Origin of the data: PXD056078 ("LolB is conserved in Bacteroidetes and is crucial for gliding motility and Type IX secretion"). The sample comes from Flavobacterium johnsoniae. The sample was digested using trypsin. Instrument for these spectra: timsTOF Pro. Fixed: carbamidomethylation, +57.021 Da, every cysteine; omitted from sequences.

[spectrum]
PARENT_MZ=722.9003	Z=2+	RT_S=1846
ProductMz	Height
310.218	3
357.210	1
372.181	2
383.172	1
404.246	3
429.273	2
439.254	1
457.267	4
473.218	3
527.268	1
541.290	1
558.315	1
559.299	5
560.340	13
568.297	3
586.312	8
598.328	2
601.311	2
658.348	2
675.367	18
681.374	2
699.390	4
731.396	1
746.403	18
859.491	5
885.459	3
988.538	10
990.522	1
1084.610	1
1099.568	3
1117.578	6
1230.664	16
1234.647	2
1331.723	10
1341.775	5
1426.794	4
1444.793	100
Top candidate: LTLEEIAN[Deamidated]GVEKK
How sure: confident, 99%
Chemical formula: C63H109N15O23
Explained intensity: 90%
Backbone bonds with an ion: 9 of 12
Source protein: Chaperone protein DnaJ (dnaJ, A0A1M5JP39)
Protein positions: 132-144
Fragment matches:
| m/z | ion |
|---|---|
| 1444.793 | parent |
| 746.403 | y7 |
| 675.367 | y6 |
| 1230.664 | y11 |
| 560.340 | y5 |
| 988.538 | y9 |
| 1331.723 | y12 |
| 586.312 | b5 |
| 1117.578 | y10 |
| 859.491 | y8 |
| 559.299 | y10²⁺ |
| 699.390 | b6 |
| 457.267 | b4 |
| 885.459 | b8 |
| 568.297 | b5-H2O |
| 404.246 | y3 |
| 310.218 | b3-H2O |
| 1099.568 | y10-H2O |
| 681.374 | b6-H2O |
| 658.348 | y6-NH3 |
| 429.273 | a4 |
| 558.315 | a5 |
| 439.254 | b4-H2O |